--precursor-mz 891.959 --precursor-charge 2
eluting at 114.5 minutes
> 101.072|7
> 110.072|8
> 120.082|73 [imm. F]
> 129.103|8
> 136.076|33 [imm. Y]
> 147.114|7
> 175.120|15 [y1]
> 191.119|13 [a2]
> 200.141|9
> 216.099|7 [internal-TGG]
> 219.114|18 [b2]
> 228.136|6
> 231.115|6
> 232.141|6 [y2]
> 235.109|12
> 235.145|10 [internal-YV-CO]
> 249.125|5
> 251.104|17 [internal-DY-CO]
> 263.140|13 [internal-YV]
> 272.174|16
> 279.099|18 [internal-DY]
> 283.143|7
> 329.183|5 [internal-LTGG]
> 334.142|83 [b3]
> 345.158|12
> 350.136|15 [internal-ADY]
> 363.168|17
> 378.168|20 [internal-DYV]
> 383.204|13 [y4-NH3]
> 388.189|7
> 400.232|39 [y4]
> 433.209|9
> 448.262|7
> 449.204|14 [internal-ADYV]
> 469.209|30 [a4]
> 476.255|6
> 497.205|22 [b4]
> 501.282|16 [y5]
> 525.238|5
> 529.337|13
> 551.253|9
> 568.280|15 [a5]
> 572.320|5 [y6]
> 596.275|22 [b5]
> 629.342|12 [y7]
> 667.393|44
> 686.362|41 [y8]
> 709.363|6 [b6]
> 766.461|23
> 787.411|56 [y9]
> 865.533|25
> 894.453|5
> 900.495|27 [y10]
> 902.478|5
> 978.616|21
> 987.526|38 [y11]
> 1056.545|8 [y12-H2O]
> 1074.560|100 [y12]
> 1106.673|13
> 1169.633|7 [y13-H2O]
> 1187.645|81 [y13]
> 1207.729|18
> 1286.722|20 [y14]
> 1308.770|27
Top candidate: FADYVISSLTGGATPAGR
Conf.: very high
Modified residues: none | Intensity explained: 72% | Protein: Malate dehydrogenase (MDH1-3, Q5A5S6) | Protein positions: 242-259 | Species: Candida albicans | Measured neutral mass: 1781.903 Da | Stretches of unproven order: F1-A2, P15-A16

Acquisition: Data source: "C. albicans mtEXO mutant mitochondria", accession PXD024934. The biological material was derived from Candida albicans. Sample conditions: material: isolated mitochondria; extract: FASP trypsin digest. Digestion of the proteins employed trypsin. Fragmentation was carried out by HCD, with LTQ Orbitrap Elite as the instrument.